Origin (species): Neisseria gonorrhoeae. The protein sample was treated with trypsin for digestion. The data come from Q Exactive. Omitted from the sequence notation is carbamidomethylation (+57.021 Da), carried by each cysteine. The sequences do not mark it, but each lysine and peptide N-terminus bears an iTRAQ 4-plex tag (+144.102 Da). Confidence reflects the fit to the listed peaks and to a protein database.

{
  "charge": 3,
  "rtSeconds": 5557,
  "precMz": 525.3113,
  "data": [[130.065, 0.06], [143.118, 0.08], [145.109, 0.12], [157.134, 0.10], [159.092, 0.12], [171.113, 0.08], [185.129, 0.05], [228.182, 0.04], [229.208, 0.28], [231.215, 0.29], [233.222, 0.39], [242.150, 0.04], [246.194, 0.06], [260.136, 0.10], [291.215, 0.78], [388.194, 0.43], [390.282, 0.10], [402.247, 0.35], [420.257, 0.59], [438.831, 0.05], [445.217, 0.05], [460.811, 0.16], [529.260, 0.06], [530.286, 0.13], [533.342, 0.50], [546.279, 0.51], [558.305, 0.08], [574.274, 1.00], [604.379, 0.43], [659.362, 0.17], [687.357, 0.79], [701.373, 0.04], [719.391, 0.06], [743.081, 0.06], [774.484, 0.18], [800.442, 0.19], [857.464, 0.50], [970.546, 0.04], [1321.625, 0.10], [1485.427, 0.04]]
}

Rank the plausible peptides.
DQWLLGLALEK 99%

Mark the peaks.
  143.118 int LG-CO
  145.109 intact tag
  157.134 int LA-CO
  159.092 imm(W)
  171.113 int LG
  185.129 int LA
  242.150 int GLA
  260.136 b1
  291.215 y1
  388.194 b2
  402.247 y2-H2O
  420.257 y2
  533.342 y3
  546.279 a3
  574.274 b3
  604.379 y4
  659.362 a4
  687.357 b4
  774.484 y6
  800.442 b5
  857.464 b6
  970.546 b7

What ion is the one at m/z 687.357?
The peak at m/z 687.357 is assigned to b4, which represents the first 4 residues (DQWL), charge 1+.